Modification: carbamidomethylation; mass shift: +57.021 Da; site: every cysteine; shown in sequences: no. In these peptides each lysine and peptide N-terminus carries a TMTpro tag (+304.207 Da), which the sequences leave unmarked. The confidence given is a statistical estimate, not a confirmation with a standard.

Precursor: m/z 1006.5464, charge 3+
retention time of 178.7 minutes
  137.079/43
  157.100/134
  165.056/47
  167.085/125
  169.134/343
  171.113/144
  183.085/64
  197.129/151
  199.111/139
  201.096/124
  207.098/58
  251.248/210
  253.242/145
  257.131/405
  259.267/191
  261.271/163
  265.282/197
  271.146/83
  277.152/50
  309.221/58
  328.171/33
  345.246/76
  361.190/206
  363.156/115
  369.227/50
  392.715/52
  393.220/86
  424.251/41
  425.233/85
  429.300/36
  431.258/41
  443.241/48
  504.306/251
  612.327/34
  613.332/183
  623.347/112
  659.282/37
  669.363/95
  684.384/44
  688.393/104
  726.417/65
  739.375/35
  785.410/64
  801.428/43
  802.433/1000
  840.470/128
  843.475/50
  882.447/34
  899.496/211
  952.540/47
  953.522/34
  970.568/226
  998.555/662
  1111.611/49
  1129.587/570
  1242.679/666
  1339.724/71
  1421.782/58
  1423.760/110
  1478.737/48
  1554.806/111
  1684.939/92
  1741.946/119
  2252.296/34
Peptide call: AQPSNPVMLPTMIGLLAEAGVQLLSY (good)
Theoretical neutral mass: 3016.6302 Da; Error: -4.2 ppm; Intensity explained: 55%; Cleavages seen: 11 of 25; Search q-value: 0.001; Protein match: D-3-phosphoglycerate dehydrogenase (Phgdh, G3HP75); Position in protein: 470-495; Protein's organism: Cricetulus griseus; Measured neutral mass: 3016.617 Da; Order not shown by the fragments: A1-Q2, P3-S4, T11-I13, L15-V21, Q22-Y26
Assignments: 623.35 (y5); 504.31 (b2); 688.39 (b4); 802.43 (b5); 899.50 (b6); 998.56 (b7); 1129.59 (b8); 1242.68 (b9); 1339.72 (b10); 1684.94 (b13); 1741.95 (b14); 785.41 (b5-NH3); 882.45 (b6-NH3); 1111.61 (b8-H2O); 1423.76 (b11-NH3); 1554.81 (b12-NH3); 169.13 (int. PV-CO); 171.11 (int. IG); 197.13 (int. PV); 613.33 (int. PTMIGL)

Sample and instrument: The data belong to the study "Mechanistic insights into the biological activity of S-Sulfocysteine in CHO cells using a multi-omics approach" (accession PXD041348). In terms of species, the sample is from Cricetulus griseus. Recorded for this sample: run type: fraction series; strain: CHO-K1 GS; material: cells; extract: tryptic peptides, high pH reversed-phase fraction; fraction: fraction 4. Proteolysis: trypsin. Measured on timsTOF Pro.